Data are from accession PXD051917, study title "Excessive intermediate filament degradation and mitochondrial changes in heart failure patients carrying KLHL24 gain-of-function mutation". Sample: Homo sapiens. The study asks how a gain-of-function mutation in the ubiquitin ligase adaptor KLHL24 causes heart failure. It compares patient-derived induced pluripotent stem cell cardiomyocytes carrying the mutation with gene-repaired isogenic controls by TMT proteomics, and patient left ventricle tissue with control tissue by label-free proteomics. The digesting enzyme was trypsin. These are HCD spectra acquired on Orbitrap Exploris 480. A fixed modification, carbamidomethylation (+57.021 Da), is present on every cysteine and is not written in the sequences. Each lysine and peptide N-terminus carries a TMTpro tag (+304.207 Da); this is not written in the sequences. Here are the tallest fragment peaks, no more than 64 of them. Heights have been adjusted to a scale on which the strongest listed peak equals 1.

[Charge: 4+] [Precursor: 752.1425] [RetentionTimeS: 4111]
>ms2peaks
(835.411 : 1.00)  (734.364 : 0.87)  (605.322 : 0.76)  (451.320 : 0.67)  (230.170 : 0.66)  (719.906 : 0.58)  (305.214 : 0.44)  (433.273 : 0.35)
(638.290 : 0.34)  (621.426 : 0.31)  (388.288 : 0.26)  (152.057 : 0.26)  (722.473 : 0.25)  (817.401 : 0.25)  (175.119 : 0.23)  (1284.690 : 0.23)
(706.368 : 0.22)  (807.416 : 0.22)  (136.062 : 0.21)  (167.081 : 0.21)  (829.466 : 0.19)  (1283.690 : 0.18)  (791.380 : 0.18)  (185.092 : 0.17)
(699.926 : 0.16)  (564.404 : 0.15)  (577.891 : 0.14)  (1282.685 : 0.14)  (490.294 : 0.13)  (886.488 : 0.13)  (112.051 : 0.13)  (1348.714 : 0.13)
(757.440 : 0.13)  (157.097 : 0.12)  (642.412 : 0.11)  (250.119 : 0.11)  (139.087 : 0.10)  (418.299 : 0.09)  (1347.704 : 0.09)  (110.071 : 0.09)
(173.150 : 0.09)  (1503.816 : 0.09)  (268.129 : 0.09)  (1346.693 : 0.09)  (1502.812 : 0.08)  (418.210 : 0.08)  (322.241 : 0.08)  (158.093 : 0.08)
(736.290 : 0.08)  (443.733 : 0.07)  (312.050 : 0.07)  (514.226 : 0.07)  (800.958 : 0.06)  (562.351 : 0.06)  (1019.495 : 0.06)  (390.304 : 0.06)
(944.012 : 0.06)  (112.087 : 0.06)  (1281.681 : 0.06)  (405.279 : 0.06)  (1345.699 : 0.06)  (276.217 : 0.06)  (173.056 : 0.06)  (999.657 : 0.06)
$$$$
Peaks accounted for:
  451.320 y1
  564.404 y2
  621.426 y3
  722.473 y4
  577.891 y5(2+)
  642.412 y6(2+)
  699.926 y7(2+)
  757.440 y8(2+)
  800.958 y9(2+)
  829.466 y10(2+)
  886.488 y11(2+)
  433.273 b1
  490.294 b2
  605.322 b3
  734.364 b4
  835.411 b5
  1019.495 b7
  817.401 b5-H2O
  405.279 a1
  706.368 a4
  807.416 a5
  157.097 int PS-CO
  167.081 int PS-H2O
  173.056 int GD
  185.092 int PS
  514.226 int PSTNN
  562.351 int EK
  305.214 whole tag
Possible sequences: {"QGDETPSTNNGSDDEKTGLK": "near certain, 99%"}
Modified residues: only the fixed ones | Elemental formula: C106[13C]21H208N28[15N]6O48 | Calculated monoisotopic mass: 3004.5407 Da | Explained intensity: 58% | Bond coverage: 17 of 19 | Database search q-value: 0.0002 | Protein's organism: Homo sapiens | Order not fixed by the main ion series: P6-S7, T8-N9